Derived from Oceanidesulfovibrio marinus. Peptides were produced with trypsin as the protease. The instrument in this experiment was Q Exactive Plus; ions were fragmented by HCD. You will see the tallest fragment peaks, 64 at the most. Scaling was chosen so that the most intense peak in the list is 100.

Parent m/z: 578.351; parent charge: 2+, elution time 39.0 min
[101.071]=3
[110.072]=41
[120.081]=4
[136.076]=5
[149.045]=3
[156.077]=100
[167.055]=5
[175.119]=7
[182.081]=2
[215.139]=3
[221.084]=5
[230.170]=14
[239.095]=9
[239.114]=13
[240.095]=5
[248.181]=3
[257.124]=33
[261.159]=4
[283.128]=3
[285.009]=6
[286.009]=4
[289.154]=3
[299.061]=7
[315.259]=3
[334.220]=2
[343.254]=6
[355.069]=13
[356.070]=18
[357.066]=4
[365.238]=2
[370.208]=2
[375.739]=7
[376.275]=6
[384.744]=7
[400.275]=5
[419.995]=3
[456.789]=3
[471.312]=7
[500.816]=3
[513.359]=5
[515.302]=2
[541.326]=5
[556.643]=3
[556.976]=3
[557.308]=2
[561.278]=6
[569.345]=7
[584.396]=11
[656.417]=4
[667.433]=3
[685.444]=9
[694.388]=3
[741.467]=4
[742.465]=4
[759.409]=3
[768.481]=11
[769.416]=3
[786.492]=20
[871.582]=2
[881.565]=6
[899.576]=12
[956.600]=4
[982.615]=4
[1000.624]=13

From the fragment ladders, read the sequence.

Precursor neutral mass is 1154.687 Da (m/z 578.351, charge state 2+).

Beginning at water plus a proton (19.018), read the y ions from the C-terminus:
y1 156.077: +137.059 = H
y2 257.124: +101.047 = T
y3 370.208: +113.084 = L/I
Whole peptide (MH+) minus the last y ion: 785.49 = a gap, not read here

b ladder, read from the N-terminal end, beginning with a proton (1.007):
b1 343.254: +342.247 = L/I with the terminal +229.16
b2 400.275: +57.021 = G
b3 471.312: +71.037 = A
b4 584.396: +113.084 = L/I
b5 685.444: +101.048 = T
b6 786.492: +101.048 = T
b7 899.576: +113.084 = L/I
b8 1000.624: +101.048 = T
Gap between the last b ion and the whole peptide (MH+, less water): 137.06 = H

The match is (+229.16)-IGALTTLTH (calculated mass 1154.686 Da). The masses do not tell L from I, so that choice is not read from the ladders.

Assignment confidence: very strong, 99%
Peak identities:
mz,ion
110.072,Imm-H
156.077,y1
215.139,internal LT
230.170,intact tag
239.114,y2-18
257.124,y2
315.259,a1
343.254,b1
370.208,y3
400.275,b2
471.312,b3
569.345,precursor-18(2+)
584.396,b4
667.433,b5-18
685.444,b5
768.481,b6-18
786.492,b6
871.582,a7
881.565,b7-18
899.576,b7
982.615,b8-18
1000.624,b8